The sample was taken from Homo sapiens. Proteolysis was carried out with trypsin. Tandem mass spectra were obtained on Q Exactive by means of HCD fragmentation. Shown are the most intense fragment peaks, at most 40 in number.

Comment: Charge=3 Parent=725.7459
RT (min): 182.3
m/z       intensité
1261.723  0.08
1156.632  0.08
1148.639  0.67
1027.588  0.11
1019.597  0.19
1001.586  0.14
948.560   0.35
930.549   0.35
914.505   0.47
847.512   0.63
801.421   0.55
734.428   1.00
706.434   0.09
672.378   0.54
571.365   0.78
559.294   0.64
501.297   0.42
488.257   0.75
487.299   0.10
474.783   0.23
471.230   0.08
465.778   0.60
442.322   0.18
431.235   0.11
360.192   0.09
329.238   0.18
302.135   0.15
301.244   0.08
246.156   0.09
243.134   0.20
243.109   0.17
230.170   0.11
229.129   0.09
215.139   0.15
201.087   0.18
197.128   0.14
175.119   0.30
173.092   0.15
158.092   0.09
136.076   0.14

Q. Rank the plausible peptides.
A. (+229.16)-VLEYLTAEILELAGNAAR
Confidence: confident, 99%

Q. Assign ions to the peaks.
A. b(4) at 734.428, b(3) at 571.365, y(5) at 488.257, b(8) at 1148.639, y(6) at 559.294, b(5) at 847.512, y(8) at 801.421, y(7) at 672.378, y(9) at 914.505, b(6)-18 at 930.549, b(6) at 948.560, y(1) at 175.119, internal LE at 243.134, b(7) at 1019.597, internal AE at 201.087, b(1) at 329.238, b(2) at 442.322, internal AGN at 243.109, internal TAE at 302.135, internal LT at 215.139, internal TA at 173.092, Imm-Y at 136.076, b(7)-18 at 1001.586, internal LT-18 at 197.128, y(4) at 431.235, intact tag at 230.170, y(10) at 1027.588, y(1)-17 at 158.092, y(2)-17 at 229.129, y(2) at 246.156, a(4) at 706.434, a(1) at 301.244, y(5)-17 at 471.230, b(9) at 1261.723, y(11) at 1156.632

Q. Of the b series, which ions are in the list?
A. b1, b2, b3, b4, b5, b6, b7, b8 and b9.